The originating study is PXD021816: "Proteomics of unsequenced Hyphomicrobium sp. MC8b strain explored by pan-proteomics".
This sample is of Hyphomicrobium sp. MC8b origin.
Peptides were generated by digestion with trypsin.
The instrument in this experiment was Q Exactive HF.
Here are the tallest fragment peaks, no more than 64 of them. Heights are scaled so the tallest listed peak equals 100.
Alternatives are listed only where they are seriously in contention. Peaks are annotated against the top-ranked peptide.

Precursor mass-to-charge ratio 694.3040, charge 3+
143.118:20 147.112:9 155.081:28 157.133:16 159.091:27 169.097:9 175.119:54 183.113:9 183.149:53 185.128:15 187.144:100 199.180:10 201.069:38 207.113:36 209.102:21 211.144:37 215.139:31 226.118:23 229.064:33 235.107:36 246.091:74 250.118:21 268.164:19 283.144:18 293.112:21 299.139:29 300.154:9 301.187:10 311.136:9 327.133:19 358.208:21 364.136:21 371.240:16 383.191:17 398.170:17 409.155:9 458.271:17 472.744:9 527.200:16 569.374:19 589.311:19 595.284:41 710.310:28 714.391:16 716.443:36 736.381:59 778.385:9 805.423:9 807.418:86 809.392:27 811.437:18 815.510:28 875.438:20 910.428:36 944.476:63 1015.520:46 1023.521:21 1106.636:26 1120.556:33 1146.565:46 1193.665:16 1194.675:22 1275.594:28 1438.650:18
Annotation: y1 +R = 175.119, y3 +PV = 371.240, y4 +S = 458.271, y5 +M = 589.311, y6 +F = 736.381, y7 +A = 807.418, y8 +H = 944.476, y8^2 = 472.744, y9 +A = 1015.520, y10 +M = 1146.565, y11 +E = 1275.594, y12 +Y = 1438.650, b2 +MN = 246.091, b3 +Y = 409.155, b2-NH3 = 229.064, YYA internal = 398.170
Proposed sequence: MNYYAYEMAHAFMSPVR, 0.90
Formula: C94H133N23O25S3 | Theoretical neutral mass: 2079.9005 Da | Precursor error: -5.0 ppm | Matched intensity: 34%